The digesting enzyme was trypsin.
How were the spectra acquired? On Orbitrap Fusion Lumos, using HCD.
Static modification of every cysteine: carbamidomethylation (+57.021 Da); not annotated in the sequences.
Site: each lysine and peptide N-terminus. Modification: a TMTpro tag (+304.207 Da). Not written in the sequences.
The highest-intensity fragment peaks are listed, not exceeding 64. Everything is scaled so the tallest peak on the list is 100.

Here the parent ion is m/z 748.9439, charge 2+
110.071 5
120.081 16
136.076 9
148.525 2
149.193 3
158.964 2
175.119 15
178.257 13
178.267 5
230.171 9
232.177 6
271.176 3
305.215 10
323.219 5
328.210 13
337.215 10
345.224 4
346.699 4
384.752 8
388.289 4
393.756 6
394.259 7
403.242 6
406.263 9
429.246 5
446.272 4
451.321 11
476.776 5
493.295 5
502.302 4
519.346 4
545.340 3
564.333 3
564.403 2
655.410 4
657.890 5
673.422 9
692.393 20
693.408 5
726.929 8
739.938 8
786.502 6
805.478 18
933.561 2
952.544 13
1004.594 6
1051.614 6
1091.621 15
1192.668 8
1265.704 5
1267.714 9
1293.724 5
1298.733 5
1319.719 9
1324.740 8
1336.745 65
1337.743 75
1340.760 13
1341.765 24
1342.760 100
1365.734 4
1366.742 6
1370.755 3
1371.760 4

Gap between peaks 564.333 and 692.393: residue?
The difference is 128.060, which corresponds to glutamine (Q), residue mass 128.059.

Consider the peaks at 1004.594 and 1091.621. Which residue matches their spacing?
The gap is 87.027, which matches serine (S), residue mass 87.032.

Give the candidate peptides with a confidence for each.
TSAQLFVTGIR
Probability: 99%

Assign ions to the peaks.
120.081 -> Imm-F; 175.119 -> y1; 271.176 -> y2-17; 305.215 -> tag ion; 345.224 -> y3; 406.263 -> b1; 429.246 -> y4-17; 446.272 -> y4; 493.295 -> b2; 545.340 -> y5; 564.333 -> b3; 692.393 -> b4; 739.938 -> parent-18^2; 805.478 -> b5; 933.561 -> y8; 952.544 -> b6; 1004.594 -> y9; 1051.614 -> b7; 1091.621 -> y10; 1192.668 -> b9-17

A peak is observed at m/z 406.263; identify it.
At m/z 406.263: b1, corresponding to the first residue (T), charge 1+.

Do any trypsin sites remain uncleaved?
Zero.